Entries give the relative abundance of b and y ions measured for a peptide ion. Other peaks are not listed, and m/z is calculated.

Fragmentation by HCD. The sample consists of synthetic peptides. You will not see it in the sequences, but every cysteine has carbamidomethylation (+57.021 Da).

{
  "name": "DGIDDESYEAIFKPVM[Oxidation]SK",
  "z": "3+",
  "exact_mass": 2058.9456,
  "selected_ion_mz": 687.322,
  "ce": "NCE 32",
  "msms": [[147.113, 12, "y1"], [173.056, 21, "b2"], [234.145, 18, "y2"], [286.140, 28, "b3"], [381.180, 19, "y3"], [401.167, 11, "b4"], [480.249, 4, "y4"], [483.278, 3, "y8^2"], [516.194, 3, "b5"], [518.797, 14, "y9^2"], [577.301, 100, "y5"], [583.318, 13, "y10^2"], [645.236, 1, "b6"], [664.850, 18, "y11^2"], [705.396, 32, "y6"], [708.366, 36, "y12^2"], [772.887, 20, "y13^2"], [830.400, 29, "y14^2"], [852.465, 61, "y7"], [887.914, 69, "y15^2"], [944.456, 2, "y16^2"], [965.549, 28, "y8"], [1036.586, 30, "y9"], [1165.629, 21, "y10"], [1328.692, 6, "y11"], [1415.724, 4, "y12"]]
}

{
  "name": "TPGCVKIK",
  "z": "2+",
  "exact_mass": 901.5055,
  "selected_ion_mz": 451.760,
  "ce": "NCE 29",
  "msms": [[147.113, 20, "y1"], [199.108, 11, "b2"], [256.129, 3, "b3"], [260.197, 8, "y2"], [352.710, 6, "y6^2"], [388.292, 6, "y3"], [401.236, 100, "y7^2"], [416.160, 3, "b4"], [487.360, 5, "y4"], [515.228, 4, "b5"], [643.323, 6, "b6"], [647.391, 6, "y5"], [704.412, 36, "y6"], [756.407, 6, "b7"], [801.465, 11, "y7"]]
}

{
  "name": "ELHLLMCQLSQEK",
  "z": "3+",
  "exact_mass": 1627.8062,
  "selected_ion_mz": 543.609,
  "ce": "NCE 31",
  "msms": [[147.113, 9, "y1"], [243.134, 2, "b2"], [246.127, 2, "y4^2"], [276.155, 15, "y2"], [302.669, 4, "y5^2"], [303.684, 2, "b5^2"], [369.204, 4, "b6^2"], [380.193, 24, "b3"], [404.214, 9, "y3"], [446.713, 5, "y7^2"], [449.220, 6, "b7^2"], [491.246, 100, "y4"], [493.277, 38, "b4"], [513.249, 2, "b8^2"], [604.330, 72, "y5"], [606.361, 63, "b5"], [625.318, 2, "y10^2"], [732.389, 23, "y6"], [737.401, 39, "b6"], [892.419, 15, "y7"], [897.432, 11, "b7"], [1025.491, 10, "b8"]]
}

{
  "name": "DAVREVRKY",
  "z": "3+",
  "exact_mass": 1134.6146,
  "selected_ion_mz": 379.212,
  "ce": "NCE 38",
  "msms": [[182.081, 23, "y1"], [187.071, 9, "b2"], [283.176, 6, "y4^2"], [310.176, 9, "y2"], [413.730, 3, "b7^2"], [425.748, 13, "y6^2"], [442.241, 8, "b4"], [466.277, 10, "y3"], [475.283, 68, "y7^2"], [477.778, 4, "b8^2"], [510.801, 100, "y8^2"], [565.346, 15, "y4"], [571.283, 5, "b5"], [694.388, 27, "y5"]]
}

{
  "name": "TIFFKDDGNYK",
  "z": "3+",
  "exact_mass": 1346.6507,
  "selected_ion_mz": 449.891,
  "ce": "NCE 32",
  "msms": [[147.113, 22, "y1"], [215.139, 26, "b2"], [310.176, 20, "y2"], [420.198, 48, "y7^2"], [424.219, 5, "y3"], [481.241, 33, "y4"], [493.733, 48, "y8^2"], [567.267, 54, "y9^2"], [596.267, 28, "y5"], [623.809, 3, "y10^2"], [711.294, 100, "y6"], [839.389, 95, "y7"], [986.458, 25, "y8"]]
}

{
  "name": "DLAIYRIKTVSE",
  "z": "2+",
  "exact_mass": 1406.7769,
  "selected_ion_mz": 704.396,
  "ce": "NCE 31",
  "msms": [[148.060, 10, "y1"], [229.118, 77, "b2"], [235.092, 64, "y2"], [300.155, 100, "b3"], [334.161, 8, "y3"], [413.239, 13, "b4"], [435.209, 11, "y4"], [487.295, 2, "b8^2"], [498.280, 4, "y8^2"], [537.819, 27, "b9^2"], [554.822, 16, "y9^2"], [563.304, 8, "y5"], [587.353, 19, "b10^2"], [590.340, 30, "y10^2"], [630.869, 11, "b11^2"], [646.882, 24, "y11^2"], [676.388, 3, "y6"], [732.404, 14, "b6"], [832.489, 7, "y7"], [845.488, 17, "b7"], [973.583, 39, "b8"], [995.552, 35, "y8"], [1074.631, 11, "b9"], [1108.636, 19, "y9"], [1173.699, 10, "b10"], [1179.673, 19, "y10"]]
}

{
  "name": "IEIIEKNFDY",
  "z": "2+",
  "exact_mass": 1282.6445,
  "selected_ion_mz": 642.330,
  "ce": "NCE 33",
  "msms": [[182.081, 17, "y1"], [243.134, 100, "b2"], [297.108, 7, "y2"], [356.218, 22, "b3"], [469.302, 2, "b4"], [558.219, 2, "y4"], [598.345, 8, "b5"], [686.314, 17, "y5"], [815.357, 22, "y6"], [840.483, 3, "b7"], [928.441, 18, "y7"], [1041.525, 12, "y8"], [1102.578, 3, "b9"], [1170.568, 3, "y9"]]
}

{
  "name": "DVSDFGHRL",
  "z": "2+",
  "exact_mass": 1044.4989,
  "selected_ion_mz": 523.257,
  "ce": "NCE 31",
  "msms": [[132.102, 11, "y1"], [215.103, 44, "b2"], [288.203, 10, "y2"], [302.135, 7, "b3"], [315.180, 15, "y5^2"], [372.693, 9, "y6^2"], [416.209, 56, "y7^2"], [417.162, 10, "b4"], [425.262, 8, "y3"], [457.709, 5, "b8^2"], [465.743, 12, "y8^2"], [482.283, 36, "y4"], [629.352, 44, "y5"], [744.379, 24, "y6"], [831.411, 100, "y7"]]
}

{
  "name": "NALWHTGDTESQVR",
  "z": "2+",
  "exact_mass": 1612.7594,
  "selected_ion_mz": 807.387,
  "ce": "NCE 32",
  "msms": [[175.119, 12, "y1"], [186.087, 38, "b2"], [274.187, 3, "y2"], [299.171, 68, "b3"], [402.246, 2, "y3"], [485.251, 14, "b4"], [489.278, 15, "y4"], [565.265, 53, "y10^2"], [618.321, 3, "y5"], [622.310, 13, "b5"], [658.305, 21, "y11^2"], [714.847, 11, "y12^2"], [719.368, 37, "y6"], [723.357, 9, "b6"], [750.365, 6, "y13^2"], [780.379, 1, "b7"], [834.395, 7, "y7"], [891.417, 59, "y8"], [895.406, 5, "b8"], [992.464, 100, "y9"], [1125.496, 2, "b10"], [1129.523, 90, "y10"], [1315.603, 36, "y11"], [1340.587, 2, "b12"], [1428.687, 3, "y12"]]
}

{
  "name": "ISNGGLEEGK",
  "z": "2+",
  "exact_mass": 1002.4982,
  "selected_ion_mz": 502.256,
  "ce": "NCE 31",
  "msms": [[147.113, 12, "y1"], [201.123, 35, "b2"], [204.134, 18, "y2"], [315.166, 10, "b3"], [333.177, 19, "y3"], [402.198, 2, "y8^2"], [429.209, 3, "b5"], [445.714, 2, "y9^2"], [462.219, 17, "y4"], [575.304, 6, "y5"], [632.325, 16, "y6"], [689.346, 47, "y7"], [803.389, 71, "y8"], [890.421, 100, "y9"]]
}

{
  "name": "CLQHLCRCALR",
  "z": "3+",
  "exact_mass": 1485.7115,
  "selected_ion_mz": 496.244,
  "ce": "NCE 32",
  "msms": [[175.119, 14, "y1"], [274.122, 10, "b2"], [288.203, 1, "y2"], [338.190, 2, "y5^2"], [359.240, 3, "y3"], [402.181, 4, "b3"], [418.205, 15, "y6^2"], [474.747, 27, "y7^2"], [484.731, 1, "b7^2"], [519.271, 5, "y4"], [539.240, 2, "b4"], [543.276, 61, "y8^2"], [600.265, 2, "b9^2"], [607.306, 100, "y9^2"], [652.324, 1, "b5"], [663.848, 24, "y10^2"]]
}